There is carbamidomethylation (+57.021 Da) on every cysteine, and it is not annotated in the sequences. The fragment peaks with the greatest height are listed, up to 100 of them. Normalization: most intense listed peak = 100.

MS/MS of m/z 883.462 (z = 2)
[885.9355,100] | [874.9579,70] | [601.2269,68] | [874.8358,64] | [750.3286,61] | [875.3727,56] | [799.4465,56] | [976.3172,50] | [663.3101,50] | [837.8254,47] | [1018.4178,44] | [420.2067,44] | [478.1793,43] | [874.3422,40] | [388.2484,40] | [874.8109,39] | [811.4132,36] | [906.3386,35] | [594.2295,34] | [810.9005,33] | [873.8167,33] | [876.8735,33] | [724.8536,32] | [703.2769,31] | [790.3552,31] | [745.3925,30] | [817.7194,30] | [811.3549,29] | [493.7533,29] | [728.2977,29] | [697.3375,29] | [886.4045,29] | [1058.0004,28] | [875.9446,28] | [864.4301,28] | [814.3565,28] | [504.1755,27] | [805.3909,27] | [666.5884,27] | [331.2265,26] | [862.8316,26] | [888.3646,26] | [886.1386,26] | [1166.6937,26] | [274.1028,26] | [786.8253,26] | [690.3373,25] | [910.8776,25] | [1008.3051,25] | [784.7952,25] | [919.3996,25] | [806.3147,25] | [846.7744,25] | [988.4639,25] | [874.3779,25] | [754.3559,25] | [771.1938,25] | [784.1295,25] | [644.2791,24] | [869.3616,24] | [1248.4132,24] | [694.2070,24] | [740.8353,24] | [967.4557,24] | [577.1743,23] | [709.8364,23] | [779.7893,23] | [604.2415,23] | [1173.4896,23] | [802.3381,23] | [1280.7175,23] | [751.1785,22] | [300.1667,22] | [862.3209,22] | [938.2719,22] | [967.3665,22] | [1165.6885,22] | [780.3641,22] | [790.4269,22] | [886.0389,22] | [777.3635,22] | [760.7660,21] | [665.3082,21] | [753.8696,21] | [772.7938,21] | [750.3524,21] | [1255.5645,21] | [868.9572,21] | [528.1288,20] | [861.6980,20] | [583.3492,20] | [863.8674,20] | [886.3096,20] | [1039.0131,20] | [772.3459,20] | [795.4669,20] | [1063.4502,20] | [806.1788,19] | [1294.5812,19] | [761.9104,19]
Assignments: 331.2265 [y(3)+], 388.2484 [y(4)+], 799.4465 [y(8)+], 1165.6885 [y(11)+], 583.3492 [y(11)++], 1280.7175 [y(12)+], 761.9104 [y(14)++], 790.4269 [y(15)++], 601.2269 [b(5)+], 811.3549 [b(7)+], 967.4557 [b(8)+], 753.8696 [b(14)++], 709.8364 [b(13)-NH3++], 874.9579 [precursor-NH3++], 1166.6937 [y(11)+ iso1]
Candidate peptides:
- WGNQDPIRPVSQGALK | medium
Measured neutral mass: 1764.909 Da

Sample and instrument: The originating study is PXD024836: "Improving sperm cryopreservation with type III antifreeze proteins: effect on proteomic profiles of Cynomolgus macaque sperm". Sample conditions: organism: Macaca fascicularis; material: sperm. The digesting enzyme was trypsin. Acquisition was done on timsTOF Pro.